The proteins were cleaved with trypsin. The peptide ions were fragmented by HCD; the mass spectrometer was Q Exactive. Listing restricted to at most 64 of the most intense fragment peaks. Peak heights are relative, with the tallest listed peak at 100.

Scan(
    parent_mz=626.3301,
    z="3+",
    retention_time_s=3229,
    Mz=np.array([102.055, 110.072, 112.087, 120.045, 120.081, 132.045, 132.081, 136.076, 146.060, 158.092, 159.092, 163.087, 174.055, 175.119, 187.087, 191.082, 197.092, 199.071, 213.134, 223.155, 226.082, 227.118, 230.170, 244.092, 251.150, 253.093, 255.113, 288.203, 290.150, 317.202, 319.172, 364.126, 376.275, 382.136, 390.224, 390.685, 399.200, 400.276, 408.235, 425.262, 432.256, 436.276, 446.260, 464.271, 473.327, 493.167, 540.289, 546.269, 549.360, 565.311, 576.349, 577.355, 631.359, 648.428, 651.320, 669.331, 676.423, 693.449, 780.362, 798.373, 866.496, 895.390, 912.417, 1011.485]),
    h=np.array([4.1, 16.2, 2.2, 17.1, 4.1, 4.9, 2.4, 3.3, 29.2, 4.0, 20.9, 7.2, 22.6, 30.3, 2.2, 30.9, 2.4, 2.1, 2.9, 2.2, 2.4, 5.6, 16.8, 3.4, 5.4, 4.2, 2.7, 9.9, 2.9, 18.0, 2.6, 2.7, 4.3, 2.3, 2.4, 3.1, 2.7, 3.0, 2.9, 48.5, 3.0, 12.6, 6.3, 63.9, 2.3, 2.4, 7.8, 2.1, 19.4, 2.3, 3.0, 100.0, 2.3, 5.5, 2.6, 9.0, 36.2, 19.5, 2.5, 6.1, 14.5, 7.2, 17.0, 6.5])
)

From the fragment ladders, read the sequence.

Neutral precursor mass: 1875.968 Da, from m/z 626.3301 at charge 3+.

The y ladder begins at 19.018 (water plus a proton) and is read from the C-terminus:
y1 175.119: +156.101 = R
y2 288.203: +113.084 = L/I
y3 425.262: +137.059 = H
y4 540.289: +115.027 = D
y5 669.331: +129.042 = E
y6 798.373: +129.042 = E
y7 912.417: +114.044 = N
y8 1011.485: +99.068 = V
Intact peptide (MH+) less the final y ion: 865.49 = a gap (residues unknown)

b fragments, read from the N-terminus, starting with one proton (1.007):
b1 317.202: +316.195 = S with the terminal +229.16
b2 464.271: +147.069 = F
b3 577.355: +113.084 = L/I
b4 676.423: +99.068 = V
b5 866.496: +190.073 = W(+3.99)

The match is (+229.16)-SFLVW(+3.99)VNEEDHLR (calculated mass 1875.968 Da). Telling L from I takes more than these masses.

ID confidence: fairly confident
Assignments: {"175.119": "y1", "288.203": "y2", "425.262": "y3", "213.134": "y3++", "540.289": "y4", "669.331": "y5", "798.373": "y6", "912.417": "y7", "1011.485": "y8", "317.202": "b1", "464.271": "b2", "577.355": "b3", "676.423": "b4", "866.496": "b5", "158.092": "y1-NH3", "408.235": "y3-NH3", "651.320": "y5-H2O", "780.362": "y6-H2O", "390.685": "y6-H2O++", "895.390": "y7-NH3", "446.260": "b2-H2O", "436.276": "a2", "549.360": "a3", "648.428": "a4", "223.155": "HL-CO internal", "226.082": "NE-H2O internal", "244.092": "NE internal", "251.150": "HL internal", "253.093": "DH internal", "290.150": "VW(+3.99) internal", "364.126": "EDH-H2O internal", "382.136": "EDH internal", "102.055": "immonium E", "110.072": "immonium H", "112.087": "immonium R-NH3", "120.081": "immonium F", "159.092": "immonium W", "230.170": "intact tag"}